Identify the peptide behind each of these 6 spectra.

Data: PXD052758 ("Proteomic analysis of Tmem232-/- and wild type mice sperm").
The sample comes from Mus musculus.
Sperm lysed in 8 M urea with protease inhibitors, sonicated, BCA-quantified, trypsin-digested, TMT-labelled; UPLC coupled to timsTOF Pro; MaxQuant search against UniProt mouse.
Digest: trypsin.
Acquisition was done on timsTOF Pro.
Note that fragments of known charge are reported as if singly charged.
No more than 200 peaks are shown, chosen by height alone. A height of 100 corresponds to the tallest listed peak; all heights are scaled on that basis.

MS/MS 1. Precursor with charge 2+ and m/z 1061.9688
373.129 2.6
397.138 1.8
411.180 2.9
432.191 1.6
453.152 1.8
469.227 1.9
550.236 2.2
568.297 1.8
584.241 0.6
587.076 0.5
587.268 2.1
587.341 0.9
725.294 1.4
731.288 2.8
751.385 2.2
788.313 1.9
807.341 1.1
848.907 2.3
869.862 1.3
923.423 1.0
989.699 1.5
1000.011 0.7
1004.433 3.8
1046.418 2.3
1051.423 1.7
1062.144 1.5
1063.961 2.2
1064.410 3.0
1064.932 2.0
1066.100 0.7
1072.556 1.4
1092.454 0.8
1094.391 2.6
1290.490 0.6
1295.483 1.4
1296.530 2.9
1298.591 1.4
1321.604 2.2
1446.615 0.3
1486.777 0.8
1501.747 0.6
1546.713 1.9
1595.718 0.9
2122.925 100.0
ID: AGDELTKIEDEDEQGWC[Carbamidomethyl]K
Confidence: 90%
Elemental formula: C88H135N23O36S | Theoretical neutral mass: 2121.9161 Da | Bond coverage: 6 of 17 | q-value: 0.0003 | Protein's organism: Mus musculus | Stretches of unproven order: A1-E4, L5-T6, K7-I8, E9-D10, E11-D12, E13-Q14, G15-K18
Assigned peaks: {"2122.925": "p", "373.129": "b4", "550.236": "y4", "587.268": "b6", "1051.423": "y8", "1295.483": "y10", "1298.591": "b12-H2O", "807.341": "y6"}

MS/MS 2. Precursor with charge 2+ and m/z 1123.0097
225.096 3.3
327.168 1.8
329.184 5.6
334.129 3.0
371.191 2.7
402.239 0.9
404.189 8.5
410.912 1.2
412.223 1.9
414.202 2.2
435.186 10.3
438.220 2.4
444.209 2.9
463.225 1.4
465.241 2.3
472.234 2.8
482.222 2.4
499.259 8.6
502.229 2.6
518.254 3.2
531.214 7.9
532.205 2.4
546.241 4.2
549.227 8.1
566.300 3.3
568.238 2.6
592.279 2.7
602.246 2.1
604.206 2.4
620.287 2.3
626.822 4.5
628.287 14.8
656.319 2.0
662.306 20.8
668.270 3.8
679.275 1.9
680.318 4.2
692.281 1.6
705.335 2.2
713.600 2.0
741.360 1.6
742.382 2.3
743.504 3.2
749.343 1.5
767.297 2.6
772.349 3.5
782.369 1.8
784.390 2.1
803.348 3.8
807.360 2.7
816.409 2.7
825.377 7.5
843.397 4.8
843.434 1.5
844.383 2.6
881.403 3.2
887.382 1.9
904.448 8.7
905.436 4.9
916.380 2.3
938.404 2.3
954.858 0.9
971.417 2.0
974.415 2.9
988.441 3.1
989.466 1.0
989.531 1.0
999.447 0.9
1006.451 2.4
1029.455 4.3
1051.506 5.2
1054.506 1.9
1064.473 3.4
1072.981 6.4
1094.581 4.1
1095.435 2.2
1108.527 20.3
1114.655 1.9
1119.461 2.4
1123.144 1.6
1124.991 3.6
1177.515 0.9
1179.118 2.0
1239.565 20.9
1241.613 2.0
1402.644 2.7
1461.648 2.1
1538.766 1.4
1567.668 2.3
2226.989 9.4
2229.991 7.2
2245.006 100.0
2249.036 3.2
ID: TSQLSYYYMGFYIHSC[Carbamidomethyl]PK
Confidence: 99%
Elemental formula: C104H145N23O29S2 | Theoretical neutral mass: 2244.0020 Da | Bond coverage: 9 of 17 | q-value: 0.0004 | Protein's organism: Mus musculus | Stretches of unproven order: T1-Y6, H14-S15, C16-K18
Assigned peaks: {"2245.006": "p", "1239.565": "y10", "662.306": "b6-H2O", "1108.527": "y9", "628.287": "y5", "904.448": "y7", "499.259": "b5-H2O", "404.189": "y3", "825.377": "b7-H2O", "329.184": "internal SQL", "1051.506": "y8", "843.397": "b7", "680.318": "b6", "988.441": "b8-H2O", "1402.644": "y11", "1006.451": "b8", "1119.461": "b9-H2O", "620.287": "y10^2", "412.223": "b4-H2O", "741.360": "y6"}

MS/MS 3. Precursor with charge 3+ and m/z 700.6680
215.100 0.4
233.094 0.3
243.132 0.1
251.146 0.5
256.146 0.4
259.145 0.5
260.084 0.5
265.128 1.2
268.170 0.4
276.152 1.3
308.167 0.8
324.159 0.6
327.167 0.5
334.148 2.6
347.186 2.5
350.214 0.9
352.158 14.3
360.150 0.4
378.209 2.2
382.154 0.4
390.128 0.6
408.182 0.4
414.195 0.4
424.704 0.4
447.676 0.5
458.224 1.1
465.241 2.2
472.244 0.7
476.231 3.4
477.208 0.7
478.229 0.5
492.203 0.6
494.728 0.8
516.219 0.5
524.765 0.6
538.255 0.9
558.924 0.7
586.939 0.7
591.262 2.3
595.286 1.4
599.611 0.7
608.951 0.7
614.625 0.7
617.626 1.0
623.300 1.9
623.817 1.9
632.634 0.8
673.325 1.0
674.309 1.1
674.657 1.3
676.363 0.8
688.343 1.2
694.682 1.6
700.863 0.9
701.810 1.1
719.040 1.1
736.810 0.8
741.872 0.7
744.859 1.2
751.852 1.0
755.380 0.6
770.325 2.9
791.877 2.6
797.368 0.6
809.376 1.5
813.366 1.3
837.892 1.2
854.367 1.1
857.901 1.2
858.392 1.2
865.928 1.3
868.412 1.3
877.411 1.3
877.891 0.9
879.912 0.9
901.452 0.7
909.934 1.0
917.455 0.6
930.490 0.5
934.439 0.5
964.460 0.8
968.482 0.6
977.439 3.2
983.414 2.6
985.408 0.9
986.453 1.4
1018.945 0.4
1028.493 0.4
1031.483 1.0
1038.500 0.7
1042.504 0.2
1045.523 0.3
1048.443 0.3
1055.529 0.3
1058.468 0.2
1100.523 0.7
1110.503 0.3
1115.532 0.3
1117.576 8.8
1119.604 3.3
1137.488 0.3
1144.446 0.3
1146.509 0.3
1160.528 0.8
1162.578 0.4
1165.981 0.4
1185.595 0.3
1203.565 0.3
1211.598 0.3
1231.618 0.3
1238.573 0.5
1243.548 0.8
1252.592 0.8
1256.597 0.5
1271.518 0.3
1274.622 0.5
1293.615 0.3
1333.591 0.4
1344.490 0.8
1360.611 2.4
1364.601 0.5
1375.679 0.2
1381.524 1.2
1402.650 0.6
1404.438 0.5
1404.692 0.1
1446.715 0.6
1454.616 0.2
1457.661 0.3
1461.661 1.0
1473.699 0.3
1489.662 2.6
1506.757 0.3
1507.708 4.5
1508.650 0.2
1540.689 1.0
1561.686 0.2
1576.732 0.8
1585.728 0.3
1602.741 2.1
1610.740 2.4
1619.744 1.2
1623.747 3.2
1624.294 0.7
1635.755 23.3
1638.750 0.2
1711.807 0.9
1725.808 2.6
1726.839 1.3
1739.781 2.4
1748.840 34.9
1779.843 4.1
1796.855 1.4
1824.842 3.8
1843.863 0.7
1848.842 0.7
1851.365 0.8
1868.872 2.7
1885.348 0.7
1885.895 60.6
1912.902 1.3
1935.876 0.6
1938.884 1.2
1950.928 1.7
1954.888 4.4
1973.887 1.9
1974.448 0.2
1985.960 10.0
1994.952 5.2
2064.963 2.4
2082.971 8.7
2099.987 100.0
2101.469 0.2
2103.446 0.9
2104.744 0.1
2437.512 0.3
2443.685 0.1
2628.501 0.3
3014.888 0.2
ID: DVHLEMEEIRKEDEAEK
Confidence: 99%
Elemental formula: C87H142N24O34S | Theoretical neutral mass: 2098.9841 Da | Bond coverage: 12 of 16 | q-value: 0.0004 | Protein's organism: Mus musculus | Stretches of unproven order: D1-V2, E5-M6, I9-R10, K11-E12
Assigned peaks: {"2099.987": "p", "1885.895": "y15", "1748.840": "y14", "1635.755": "y13", "352.158": "b3", "1117.576": "y9", "1824.842": "b15", "476.231": "y4", "977.439": "b16^2", "1868.872": "y15-NH3", "334.148": "b3-H2O", "1489.662": "y12-NH3", "983.414": "b8", "347.186": "y3", "591.262": "y5", "465.241": "b4", "623.817": "y10^2", "809.376": "y13-H2O^2", "1796.855": "a15", "276.152": "y2", "868.412": "b14-H2O^2", "865.928": "y14-H2O^2", "877.411": "b14^2", "744.859": "y12-H2O^2", "688.343": "y11^2", "854.367": "b7", "458.224": "y4-H2O", "1252.592": "b10", "1935.876": "b16-H2O", "492.203": "b8^2", "755.380": "b12^2", "934.439": "y15-H2O^2", "424.704": "y7^2", "215.100": "b2", "1375.679": "y11", "243.132": "internal LE"}

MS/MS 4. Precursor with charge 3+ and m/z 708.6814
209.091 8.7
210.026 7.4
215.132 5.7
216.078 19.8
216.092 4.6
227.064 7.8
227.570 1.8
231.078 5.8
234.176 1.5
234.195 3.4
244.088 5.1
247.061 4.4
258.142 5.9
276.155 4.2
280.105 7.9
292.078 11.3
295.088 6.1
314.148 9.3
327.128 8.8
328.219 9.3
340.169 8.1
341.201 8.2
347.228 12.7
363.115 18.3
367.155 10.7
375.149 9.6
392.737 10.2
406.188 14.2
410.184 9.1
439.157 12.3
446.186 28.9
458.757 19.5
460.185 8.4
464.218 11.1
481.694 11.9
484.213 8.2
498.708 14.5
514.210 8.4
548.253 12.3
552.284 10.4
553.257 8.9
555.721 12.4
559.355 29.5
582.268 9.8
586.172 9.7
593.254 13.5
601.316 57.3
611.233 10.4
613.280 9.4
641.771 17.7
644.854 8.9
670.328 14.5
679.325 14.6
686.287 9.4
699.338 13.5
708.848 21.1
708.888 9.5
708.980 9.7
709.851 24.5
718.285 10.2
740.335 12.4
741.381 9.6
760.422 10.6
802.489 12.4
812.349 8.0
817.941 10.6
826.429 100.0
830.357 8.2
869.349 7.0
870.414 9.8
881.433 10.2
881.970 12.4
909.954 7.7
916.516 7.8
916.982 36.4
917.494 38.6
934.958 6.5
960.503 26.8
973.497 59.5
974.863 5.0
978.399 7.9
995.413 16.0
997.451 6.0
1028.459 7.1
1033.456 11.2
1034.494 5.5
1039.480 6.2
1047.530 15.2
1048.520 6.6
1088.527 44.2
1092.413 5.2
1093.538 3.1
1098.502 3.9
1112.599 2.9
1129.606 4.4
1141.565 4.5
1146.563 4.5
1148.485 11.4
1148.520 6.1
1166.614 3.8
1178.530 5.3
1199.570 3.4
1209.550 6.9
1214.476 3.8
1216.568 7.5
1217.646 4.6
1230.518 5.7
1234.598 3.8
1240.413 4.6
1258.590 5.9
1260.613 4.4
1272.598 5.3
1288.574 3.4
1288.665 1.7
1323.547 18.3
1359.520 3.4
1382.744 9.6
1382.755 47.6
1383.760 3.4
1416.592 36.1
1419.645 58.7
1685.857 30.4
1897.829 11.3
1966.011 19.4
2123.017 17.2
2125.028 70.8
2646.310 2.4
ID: C[Carbamidomethyl]MAQNHPGVNVDELGQKVK
Confidence: 90%
Elemental formula: C88H146N28O29S2 | Theoretical neutral mass: 2123.0252 Da | Bond coverage: 8 of 18 | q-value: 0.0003 | Protein's organism: Mus musculus | Stretches of unproven order: C1-M2, Q4-N5, P7-V9, N10-V11, E13-L14, G15-K19
Assigned peaks: {"973.497": "y18-H2O^2", "1382.755": "y13", "916.982": "y17^2", "559.355": "y5", "458.757": "y8^2", "1323.547": "b12", "363.115": "b3", "995.413": "b9", "292.078": "b2", "760.422": "y14^2", "392.737": "y7-NH3^2", "718.285": "b13-NH3^2", "314.148": "internal AQN", "978.399": "b9-NH3", "916.516": "y8", "1129.606": "y10", "1383.760": "y13+i", "1112.599": "y10-NH3"}

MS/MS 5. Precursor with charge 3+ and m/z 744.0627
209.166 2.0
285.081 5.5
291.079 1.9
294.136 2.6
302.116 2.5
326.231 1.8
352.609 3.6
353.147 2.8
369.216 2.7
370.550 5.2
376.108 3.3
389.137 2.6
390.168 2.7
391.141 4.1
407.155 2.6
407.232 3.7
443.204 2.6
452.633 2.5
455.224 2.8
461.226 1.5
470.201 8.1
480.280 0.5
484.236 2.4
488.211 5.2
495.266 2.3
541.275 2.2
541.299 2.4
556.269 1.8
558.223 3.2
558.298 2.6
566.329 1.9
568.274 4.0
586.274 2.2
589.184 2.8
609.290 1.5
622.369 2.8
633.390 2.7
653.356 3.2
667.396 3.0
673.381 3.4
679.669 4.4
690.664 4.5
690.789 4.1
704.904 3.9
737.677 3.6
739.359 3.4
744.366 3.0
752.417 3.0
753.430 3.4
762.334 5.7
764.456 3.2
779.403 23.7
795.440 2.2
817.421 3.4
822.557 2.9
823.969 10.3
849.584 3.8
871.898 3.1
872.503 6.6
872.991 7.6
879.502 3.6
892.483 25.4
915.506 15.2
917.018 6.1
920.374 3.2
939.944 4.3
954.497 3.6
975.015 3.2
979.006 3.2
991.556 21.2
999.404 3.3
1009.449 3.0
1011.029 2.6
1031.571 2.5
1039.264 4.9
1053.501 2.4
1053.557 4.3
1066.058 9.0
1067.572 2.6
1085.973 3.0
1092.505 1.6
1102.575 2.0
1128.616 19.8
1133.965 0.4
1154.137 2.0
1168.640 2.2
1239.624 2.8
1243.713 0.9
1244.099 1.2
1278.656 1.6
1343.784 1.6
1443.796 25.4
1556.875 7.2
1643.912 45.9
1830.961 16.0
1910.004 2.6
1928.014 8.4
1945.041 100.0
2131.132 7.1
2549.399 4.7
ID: VWDSVSLTTLHVIGLGTFER
Confidence: 99%
Elemental formula: C102H160N26O30 | Theoretical neutral mass: 2229.1794 Da | Bond coverage: 12 of 19 | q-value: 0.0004 | Protein's organism: Mus musculus | Stretches of unproven order: T8-L10, G14-L15, G16-R20
Assigned peaks: {"1945.041": "y18", "1643.912": "y15", "1443.796": "y13", "892.483": "y8", "779.403": "y7", "991.556": "y9", "1128.616": "y10", "915.506": "y17^2", "1066.058": "y19^2", "1928.014": "y18-NH3", "470.201": "b4-H2O", "1556.875": "y14", "2131.132": "y19", "488.211": "b4", "1239.624": "b11", "1102.575": "b10", "609.290": "y5"}

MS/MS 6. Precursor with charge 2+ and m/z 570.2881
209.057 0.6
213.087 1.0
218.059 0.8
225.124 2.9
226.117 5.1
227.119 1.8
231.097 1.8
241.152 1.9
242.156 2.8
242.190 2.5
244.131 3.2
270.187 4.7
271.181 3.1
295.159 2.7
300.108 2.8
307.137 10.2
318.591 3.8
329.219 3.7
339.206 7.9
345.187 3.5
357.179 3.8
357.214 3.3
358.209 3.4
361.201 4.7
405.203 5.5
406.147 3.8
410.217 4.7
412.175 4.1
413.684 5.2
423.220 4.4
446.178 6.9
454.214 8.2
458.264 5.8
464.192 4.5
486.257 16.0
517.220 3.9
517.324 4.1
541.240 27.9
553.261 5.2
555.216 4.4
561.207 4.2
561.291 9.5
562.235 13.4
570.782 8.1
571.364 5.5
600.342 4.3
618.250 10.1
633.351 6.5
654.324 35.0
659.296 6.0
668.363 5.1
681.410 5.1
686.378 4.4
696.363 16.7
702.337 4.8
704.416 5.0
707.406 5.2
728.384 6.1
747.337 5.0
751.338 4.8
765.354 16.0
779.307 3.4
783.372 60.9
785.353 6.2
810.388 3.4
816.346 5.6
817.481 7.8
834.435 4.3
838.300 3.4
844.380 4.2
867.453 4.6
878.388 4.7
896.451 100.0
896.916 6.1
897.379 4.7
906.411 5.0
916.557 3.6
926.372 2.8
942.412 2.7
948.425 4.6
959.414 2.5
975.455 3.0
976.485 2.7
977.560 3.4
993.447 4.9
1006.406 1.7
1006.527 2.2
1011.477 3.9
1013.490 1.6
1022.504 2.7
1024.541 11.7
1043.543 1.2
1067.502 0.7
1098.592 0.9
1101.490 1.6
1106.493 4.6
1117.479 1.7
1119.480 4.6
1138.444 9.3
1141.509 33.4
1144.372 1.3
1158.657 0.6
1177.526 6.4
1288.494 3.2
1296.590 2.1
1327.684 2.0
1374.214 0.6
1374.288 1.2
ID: DKLELSFC[Carbamidomethyl]K
Confidence: 99%
Elemental formula: C50H82N12O16S | Theoretical neutral mass: 1138.5692 Da | Bond coverage: 6 of 8 | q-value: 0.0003 | Protein's organism: Mus musculus | Stretches of unproven order: F7-K9
Assigned peaks: {"896.451": "y7", "783.372": "y6", "654.324": "y5", "541.240": "y4", "486.257": "b4", "765.354": "y6-H2O", "1024.541": "y8", "561.291": "p-H2O^2", "454.214": "y3", "339.206": "b3-H2O", "458.264": "a4", "226.117": "b2-H2O", "668.363": "b6-H2O", "686.378": "b6", "329.219": "a3", "357.214": "b3", "244.131": "b2", "975.455": "b8-H2O", "1006.527": "y8-H2O", "227.119": "b2-H2O+i"}